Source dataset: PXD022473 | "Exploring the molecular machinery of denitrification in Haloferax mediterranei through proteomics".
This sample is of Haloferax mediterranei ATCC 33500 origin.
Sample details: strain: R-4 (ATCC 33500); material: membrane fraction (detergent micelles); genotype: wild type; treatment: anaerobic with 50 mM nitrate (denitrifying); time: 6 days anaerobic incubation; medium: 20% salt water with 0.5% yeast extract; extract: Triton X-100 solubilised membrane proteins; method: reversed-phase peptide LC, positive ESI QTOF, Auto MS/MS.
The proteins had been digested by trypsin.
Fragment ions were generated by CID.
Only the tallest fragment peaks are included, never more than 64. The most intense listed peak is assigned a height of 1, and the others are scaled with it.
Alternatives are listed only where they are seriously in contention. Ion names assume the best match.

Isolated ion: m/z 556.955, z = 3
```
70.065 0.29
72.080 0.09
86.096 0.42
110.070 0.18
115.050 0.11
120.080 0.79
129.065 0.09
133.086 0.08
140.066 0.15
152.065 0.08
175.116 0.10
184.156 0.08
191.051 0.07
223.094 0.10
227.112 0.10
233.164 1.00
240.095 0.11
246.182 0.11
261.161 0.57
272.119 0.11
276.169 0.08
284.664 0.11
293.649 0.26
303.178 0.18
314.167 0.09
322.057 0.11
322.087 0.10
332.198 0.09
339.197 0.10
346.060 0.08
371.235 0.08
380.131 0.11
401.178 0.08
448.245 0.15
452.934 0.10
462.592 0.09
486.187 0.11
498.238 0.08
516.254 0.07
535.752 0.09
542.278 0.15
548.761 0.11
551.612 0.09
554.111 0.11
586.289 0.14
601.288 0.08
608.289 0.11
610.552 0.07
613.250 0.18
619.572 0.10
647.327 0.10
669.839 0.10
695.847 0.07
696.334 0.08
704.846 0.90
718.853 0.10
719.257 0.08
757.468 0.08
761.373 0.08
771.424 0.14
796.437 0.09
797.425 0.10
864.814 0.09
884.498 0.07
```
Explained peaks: 175.116 [y1]; 303.178 [y2]; 586.289 [y5]; 293.649 [y5++]; 796.437 [y7]; 704.846 [y13++]; 761.373 [y14++]; 261.161 [b2]; 332.198 [b3]; 542.278 [b10++]; 401.178 [y3-NH3]; 695.847 [y13-H2O++]; 696.334 [y13-NH3++]; 233.164 [a2]; 70.065 [P immonium]; 86.096 [L/I immonium]; 110.070 [H immonium]; 120.080 [F immonium]
Rank 1: FLATDTHSPIPADQR
Certainty: 99%
Mods: none | Chemical formula: C73H113N21O24 | Calculated mass: 1667.8267 Da | Share of listed intensity explained: 55% | Bond coverage: 7 of 14 | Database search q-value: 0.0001 | Protein match: DUF1684 domain-containing protein (HFX_1041, I3R3E7) | Observed mass: 1667.843 Da | Residues whose order the peaks leave open: T4-S8, P9-I10, P11-D13